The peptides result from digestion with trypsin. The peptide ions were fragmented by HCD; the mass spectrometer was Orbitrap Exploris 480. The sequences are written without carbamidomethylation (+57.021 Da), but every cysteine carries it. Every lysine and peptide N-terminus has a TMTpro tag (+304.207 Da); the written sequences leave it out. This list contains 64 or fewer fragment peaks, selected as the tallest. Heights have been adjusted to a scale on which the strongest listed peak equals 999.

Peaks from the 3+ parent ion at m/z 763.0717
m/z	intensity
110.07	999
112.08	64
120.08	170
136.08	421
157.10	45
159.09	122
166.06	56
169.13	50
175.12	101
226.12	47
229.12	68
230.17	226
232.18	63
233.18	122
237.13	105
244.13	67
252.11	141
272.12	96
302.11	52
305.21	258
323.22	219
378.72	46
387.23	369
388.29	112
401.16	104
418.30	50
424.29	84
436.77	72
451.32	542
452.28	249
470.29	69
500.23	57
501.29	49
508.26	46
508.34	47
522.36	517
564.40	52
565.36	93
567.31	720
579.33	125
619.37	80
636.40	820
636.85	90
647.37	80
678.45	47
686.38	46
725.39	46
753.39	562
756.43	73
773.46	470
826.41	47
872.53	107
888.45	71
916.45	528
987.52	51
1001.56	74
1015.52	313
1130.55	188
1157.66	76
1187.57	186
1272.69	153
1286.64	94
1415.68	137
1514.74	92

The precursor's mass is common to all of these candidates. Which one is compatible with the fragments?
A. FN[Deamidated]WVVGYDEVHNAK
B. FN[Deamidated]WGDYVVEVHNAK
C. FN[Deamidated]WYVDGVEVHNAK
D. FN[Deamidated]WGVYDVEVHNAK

It's C: FN[Deamidated]WYVDGVEVHNAK. Counting the matched b and y ions gives 16 for A, 17 for B, 25 for C and 17 for D.

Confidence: secure, 99%
Fragment annotation: y1 (451.32) | y2 (522.36) | y3 (636.40) | y4 (773.46) | y4^2 (387.23) | y5 (872.53) | y5^2 (436.77) | y6 (1001.56) | y6^2 (501.29) | y8 (1157.66) | y8^2 (579.33) | y9 (1272.69) | y9^2 (636.85) | y10^2 (686.38) | b1 (452.28) | b2 (567.31) | b3 (753.39) | b4 (916.45) | b5 (1015.52) | b6 (1130.55) | b7 (1187.57) | b8 (1286.64) | b9 (1415.68) | b10 (1514.74) | b11^2 (826.41) | y3-NH3 (619.37) | y4-NH3 (756.43) | y4-NH3^2 (378.72) | a1 (424.29) | a3 (725.39) | a4 (888.45) | a5 (987.52) | internal GV (157.10) | internal VE (229.12) | internal VH (237.13) | internal HN (252.11) | internal VDG (272.12) | internal N[Deamidated]W (302.11) | internal DGVE (401.16) | immonium H (110.07) | immonium F (120.08) | immonium Y (136.08) | immonium W (159.09) | intact tag (305.21)